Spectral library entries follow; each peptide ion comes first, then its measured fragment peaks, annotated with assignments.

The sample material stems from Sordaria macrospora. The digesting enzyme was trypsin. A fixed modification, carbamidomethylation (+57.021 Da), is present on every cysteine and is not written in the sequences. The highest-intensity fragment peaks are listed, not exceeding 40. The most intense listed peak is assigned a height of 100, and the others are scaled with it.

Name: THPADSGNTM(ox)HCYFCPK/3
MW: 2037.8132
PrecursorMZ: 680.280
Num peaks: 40
141.101 5
147.113 5 y1
166.061 11
167.093 25
169.098 4
178.061 6
193.109 4
195.088 54
197.119 4
204.076 6
211.119 11 a2
221.104 7 b2-H2O
222.088 26
226.155 8 y2-H2O
239.114 100 b2
244.165 33 y2
284.123 11 PAD internal
404.196 18 y3
551.263 6 y4
714.325 5 y5
759.293 5 y12²⁺
759.805 6
852.829 5
860.846 4
868.858 17 y15-CH4SO²⁺
869.363 52
874.350 9 y6
875.368 10
892.358 5 y15-NH3²⁺
900.862 13 y15²⁺
901.361 49
1011.426 9 y7
1012.416 12
1094.444 5
1158.439 4 y8
1334.525 6
1431.558 4
1494.552 8
1558.571 4
1719.680 9
Match confidence: fairly high, 95%

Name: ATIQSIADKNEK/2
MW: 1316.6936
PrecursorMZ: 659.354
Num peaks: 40
129.103 16 y1-H2O
130.087 6 y1-NH3
131.118 9
142.111 5
145.097 11 a2
147.113 11 y1
173.092 20 b2
187.144 11 TI-CO internal
197.059 5
201.123 14 SI internal
215.139 5 TI internal
216.098 5 QS internal
242.149 25 IQ internal
268.165 39 b3-H2O
303.201 8
311.172 5 IQS-H2O internal
329.184 7 IQS internal
390.197 11 y3
483.255 8 b5-H2O
501.269 7 b5
507.764 20 y9-H2O²⁺
508.256 27 y9-NH3²⁺
516.770 16 y9²⁺
518.293 27 y4
573.313 22 y10²⁺
623.835 8 y11²⁺
633.320 16 y5
650.352 10 precursor-H2O²⁺
704.357 54 y6
758.369 4
817.441 24 y7
869.415 6
886.453 8
887.445 6 y8-NH3
904.475 100 y8
997.494 5
1014.530 9 y9-H2O
1015.509 35 y9-NH3
1032.529 29 y9
1145.613 12 y10
Match confidence: high, 99%

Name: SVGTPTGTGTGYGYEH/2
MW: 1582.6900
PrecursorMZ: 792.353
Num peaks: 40
110.068 8
129.102 6
156.077 27 y1
159.076 16 GT internal
159.113 49 a2
171.112 8 TP-CO internal
187.108 45 b2
199.107 10 TP internal
238.118 5
244.129 23 b3
261.155 7
267.108 6 y2-H2O
285.119 7 y2
299.171 8
300.155 11 TPT internal
317.180 5 a4
327.164 8 b4-H2O
345.176 16 b4
497.233 6
505.204 14 y4
611.260 13 y12-H2O²⁺
620.267 47 y12²⁺
668.267 9 y5
681.290 5
690.300 10 y14-H2O²⁺
725.289 17 y6
826.334 9 y7
883.358 23 y8
984.402 12 y9
1023.412 8 y10-H2O
1041.426 39 y10
1066.440 8
1084.461 11
1124.451 6
1142.475 25 y11
1152.447 6
1203.517 7
1221.519 22 y12-H2O
1239.533 100 y12
1397.582 12
Match confidence: high, 99%

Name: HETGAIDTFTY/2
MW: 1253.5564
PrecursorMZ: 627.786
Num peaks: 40
110.071 27 imm(H)
120.081 100 imm(F)
126.471 3
136.075 27 imm(Y)
165.055 23
182.081 65 y1
196.807 7
199.071 10
203.119 3
221.129 14 TF-CO internal
237.123 7
239.114 10 a2
249.097 6 b2-H2O
249.124 19 TF internal
265.118 13 y2-H2O
267.108 33 b2
283.128 73 y2
301.801 10
350.173 4 TFT internal
368.158 6 b3
404.184 9 b8-H2O²⁺
412.188 13 y3-H2O
417.246 3
425.177 3 b4
463.721 4
496.214 37 b5
513.231 3 y4-H2O
581.306 9 a6
591.291 4 b6-H2O
609.299 40 b6
706.320 10 b7-H2O
724.325 50 b7
781.357 4
807.363 60 b8-H2O
825.374 58 b8
926.431 5
944.452 10 a9
954.422 16 b9-H2O
972.445 29 b9
1055.475 6 b10-H2O
Match confidence: high, 99%

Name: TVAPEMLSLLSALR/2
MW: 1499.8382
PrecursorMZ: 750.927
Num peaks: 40
141.102 5 AP-CO internal
169.097 8 AP internal
173.128 68 a2
175.119 8 y1
199.108 18 PE-CO internal
201.123 65 b2
227.102 40 PE internal
244.129 3
261.090 1 EM internal
272.161 13 b3
288.204 2 y2
298.140 10 APE internal
353.184 1
358.143 30 PEM internal
359.242 6 y3
401.183 3
429.180 5 APEM internal
443.232 5
446.272 22 y4
471.227 9 PEML internal
514.270 6
540.247 5
542.264 3
558.258 3 PEMLS internal
559.359 25 y5
606.341 4 y11-H2O²⁺
611.278 3
615.350 19 y11²⁺
650.865 7 y12²⁺
653.330 2
671.339 3 PEMLSL internal
672.439 23 y6
724.363 3 b7-H2O
759.474 82 y7
872.555 48 y8
1003.596 70 y9
1114.619 2
1132.641 35 y10
1229.693 100 y11
1300.730 43 y12
Match confidence: high, 99%